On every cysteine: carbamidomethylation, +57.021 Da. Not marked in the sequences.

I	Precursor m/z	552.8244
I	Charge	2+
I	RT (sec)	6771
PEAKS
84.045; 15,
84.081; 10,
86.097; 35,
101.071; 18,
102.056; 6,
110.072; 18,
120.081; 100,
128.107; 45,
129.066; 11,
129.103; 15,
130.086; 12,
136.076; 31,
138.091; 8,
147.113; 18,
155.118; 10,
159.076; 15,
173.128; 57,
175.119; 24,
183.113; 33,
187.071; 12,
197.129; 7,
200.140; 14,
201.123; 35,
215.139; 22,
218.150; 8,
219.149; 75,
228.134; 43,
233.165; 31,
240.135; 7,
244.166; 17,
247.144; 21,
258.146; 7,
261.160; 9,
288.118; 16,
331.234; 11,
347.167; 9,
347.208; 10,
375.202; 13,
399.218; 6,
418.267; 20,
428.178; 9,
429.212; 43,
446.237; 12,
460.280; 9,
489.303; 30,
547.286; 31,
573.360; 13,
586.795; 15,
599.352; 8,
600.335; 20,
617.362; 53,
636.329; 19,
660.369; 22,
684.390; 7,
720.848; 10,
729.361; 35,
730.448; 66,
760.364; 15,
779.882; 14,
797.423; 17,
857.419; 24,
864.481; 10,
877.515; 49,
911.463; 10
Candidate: GAVFIQASLAK
Probability correct: 0.99
Mods: none; Chemical formula: C51H85N13O14; Precursor error: +0.3 ppm; Explained intensity: 43%; Measured neutral mass: 1103.634 Da; Order not fixed by the main ion series: G1-A2
Peak annotations:
147.113 y1
218.150 y2
331.234 y3
418.267 y4
489.303 y5
617.362 y6
730.448 y7
877.515 y8
129.066 b2
228.134 b3
375.202 b4
129.103 y1-18
130.086 y1-17
201.123 y2-17
599.352 y6-18
600.335 y6-17
101.071 a2
200.140 a3
347.208 a4
84.045 Q-17 immonium
84.081 K-17 immonium
86.097 L/I immonium
120.081 F immonium
Probable co-eluting peptide: VTGEVNFNHLTVGDR/3 at m/z 553.28, with y1 175.119, b3 258.146, y3 347.167, y4 446.237, y5 547.286, y6 660.369, y7 797.423, y8 911.463

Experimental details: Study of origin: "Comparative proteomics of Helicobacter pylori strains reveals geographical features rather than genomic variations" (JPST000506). Sample details: organism: Helicobacter pylori. The digest was prepared with trypsin.